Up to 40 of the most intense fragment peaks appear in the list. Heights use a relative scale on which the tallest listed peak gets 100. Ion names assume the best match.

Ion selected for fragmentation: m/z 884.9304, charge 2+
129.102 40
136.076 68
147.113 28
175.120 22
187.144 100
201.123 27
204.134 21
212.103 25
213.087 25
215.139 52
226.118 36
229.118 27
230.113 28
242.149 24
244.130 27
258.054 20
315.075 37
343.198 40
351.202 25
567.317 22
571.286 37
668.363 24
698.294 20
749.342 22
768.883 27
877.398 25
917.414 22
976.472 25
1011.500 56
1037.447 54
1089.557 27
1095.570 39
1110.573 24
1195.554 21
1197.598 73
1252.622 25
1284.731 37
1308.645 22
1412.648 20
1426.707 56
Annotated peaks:
m/z 147.113: y1 +K
m/z 749.342: y7
m/z 877.398: y8 +Q
m/z 976.472: y9 +V
m/z 1089.557: y10 +L
m/z 1252.622: y11 +Y
m/z 1412.648: y12 +C(cam)
m/z 244.130: b3 +GSV
m/z 129.102: y1-H2O
m/z 226.118: b3-H2O
m/z 136.076: imm(Y)
Putative IDs:
1. GSVLC(cam)YLVQSGENTNK: 99%
PTMs: carbamidomethylation on C5; Chemical formula: C74H121N21O27S; Calculated mass: 1767.8461 Da; Order taken from the database: G1-V3, S10-N15

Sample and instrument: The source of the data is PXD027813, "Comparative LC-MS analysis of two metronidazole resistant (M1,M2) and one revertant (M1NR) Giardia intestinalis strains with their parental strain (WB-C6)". The origin of the sample is Giardia lamblia ATCC 50803. Conditions of this sample: material: trophozoite cells; medium: TYI-S-33; strain: WB-C6; genotype: parental, metronidazole sensitive. Enzyme used for proteolysis: trypsin. The instrument in this experiment was Q Exactive Plus; ions were fragmented by HCD.